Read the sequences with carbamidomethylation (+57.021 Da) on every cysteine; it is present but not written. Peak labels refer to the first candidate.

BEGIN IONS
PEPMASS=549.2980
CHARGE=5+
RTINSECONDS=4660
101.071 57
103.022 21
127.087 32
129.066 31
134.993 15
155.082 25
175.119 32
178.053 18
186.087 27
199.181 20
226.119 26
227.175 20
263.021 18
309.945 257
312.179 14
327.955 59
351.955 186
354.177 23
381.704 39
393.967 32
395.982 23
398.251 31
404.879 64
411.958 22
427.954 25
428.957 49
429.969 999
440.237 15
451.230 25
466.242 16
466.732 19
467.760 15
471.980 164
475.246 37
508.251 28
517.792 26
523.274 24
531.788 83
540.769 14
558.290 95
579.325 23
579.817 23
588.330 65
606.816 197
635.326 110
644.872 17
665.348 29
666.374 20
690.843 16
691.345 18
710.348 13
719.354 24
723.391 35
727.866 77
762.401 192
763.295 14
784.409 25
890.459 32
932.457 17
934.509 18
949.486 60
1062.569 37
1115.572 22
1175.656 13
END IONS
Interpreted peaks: 101.07: a(2); 127.09: int(PG-28); 129.07: b(2); 155.08: int(PG); 175.12: y(1); 186.09: int(GQ); 199.18: int(IL-28); 226.12: int(PQ); 227.18: int(IL); 312.18: y(2); 354.18: int(PQQ); 381.70: y(6)(2+); 398.25: b(4); 404.88: y(10)(3+); 440.24: y(3); 451.23: int(PPQQ); 466.24: b(10)-18(2+); 466.73: b(10)-17(2+); 475.25: b(10)(2+); 523.27: y(14)(3+); 531.79: b(11)(2+); 558.29: y(9)(2+); 579.33: b(12)-18(2+); 579.82: b(12)-17(2+); 588.33: b(12)(2+); 606.82: y(10)(2+); 635.33: y(11)(2+); 644.87: b(13)(2+); 665.35: y(5); 666.37: b(7); 690.84: y(12)-17(2+); 691.35: y(12)-17(2+) 13C; 719.35: y(13)-17(2+); 723.39: b(8); 727.87: y(13)(2+); 762.40: y(6); 784.41: y(14)(2+); 890.46: y(7); 932.46: b(10)-17; 949.49: b(10); 1062.57: b(11); 1115.57: y(9); 1175.66: b(12)
First choice: GALRPGNGPEILLGQGPPQQPPQQHR (confidence 0.99)
Formula: C119H192N40O35 | Monoisotopic mass: 2741.4474 Da | Mass error: +2.3 ppm | Share of listed intensity explained: 47% | Measured neutral mass: 2741.454 Da | Stretches of unproven order: G1-A2, L3-R4, P5-N7, P9-E10, G14-Q15, P18-Q19, P22-Q23

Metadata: The sample originates from Homo sapiens. Sample conditions: strain: U2OS; material: cells; extract: SUMO-modified peptides enriched; method: Q Exactive HF, unfractionated; fraction: unfractionated. The enzyme used for digestion was trypsin. Fragmentation = HCD.